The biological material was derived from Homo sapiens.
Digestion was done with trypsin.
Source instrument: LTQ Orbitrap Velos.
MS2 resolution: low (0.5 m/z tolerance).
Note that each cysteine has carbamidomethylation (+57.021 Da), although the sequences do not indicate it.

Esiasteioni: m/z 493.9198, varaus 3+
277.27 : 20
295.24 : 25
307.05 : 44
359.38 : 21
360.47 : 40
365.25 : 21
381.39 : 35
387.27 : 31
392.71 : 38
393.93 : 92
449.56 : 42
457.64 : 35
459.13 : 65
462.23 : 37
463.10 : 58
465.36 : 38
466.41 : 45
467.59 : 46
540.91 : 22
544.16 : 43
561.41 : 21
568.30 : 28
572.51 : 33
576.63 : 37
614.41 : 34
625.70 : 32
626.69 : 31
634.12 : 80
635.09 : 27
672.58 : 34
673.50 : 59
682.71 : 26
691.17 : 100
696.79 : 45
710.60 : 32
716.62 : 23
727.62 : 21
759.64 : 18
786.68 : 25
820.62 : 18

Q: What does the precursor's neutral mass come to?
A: The calculation (m/z − 1.00728) × 3 returns 1478.738 Da.

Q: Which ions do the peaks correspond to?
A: y3 +SPR (359.38) | y9^2 (462.23) | y10^2 +Y (544.16) | b5 (614.41) | b6 +L (727.62) | b7^2 +G (392.71) | b10^2 +HSL (561.41)

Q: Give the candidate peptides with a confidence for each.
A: HQQYGLGHSLSPR
Confidence in the match: 95%

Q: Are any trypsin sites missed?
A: Zero missed sites.

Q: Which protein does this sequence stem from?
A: Nuclear factor of activated T-cells, cytoplasmic 3 (NFATC3, Q12968), residues 226 to 238.

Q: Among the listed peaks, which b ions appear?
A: b5, b6, b7 and b10.

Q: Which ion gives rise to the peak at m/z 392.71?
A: The ion observed at m/z 392.71 is b7^2. It represents the first 7 residues (HQQYGLG), charge 2+.